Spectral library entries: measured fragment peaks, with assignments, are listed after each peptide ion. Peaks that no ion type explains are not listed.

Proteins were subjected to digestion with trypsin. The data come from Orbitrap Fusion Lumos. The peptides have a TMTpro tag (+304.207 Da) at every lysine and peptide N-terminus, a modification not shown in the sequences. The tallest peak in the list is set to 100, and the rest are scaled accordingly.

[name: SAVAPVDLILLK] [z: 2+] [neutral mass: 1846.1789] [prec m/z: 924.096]
       质荷比       相对强度         归属
   633.389        100         b4
   562.351         75         b3
   451.319         61         y1
   564.403         43         y2
   677.486         36         y3
   463.283         33         b2
   790.573         22         y4
  1214.803         21         y8
   944.536         20         b7
   392.247         19         b1
   305.214         19  whole tag
  1057.616         18         b8
   312.155         14   int. PVD
   425.238         12  int. PVDL
   534.355         12         a3
  1170.711         12         b9
   903.656         11         y5
   364.250         10         a1
//
Match confidence: very high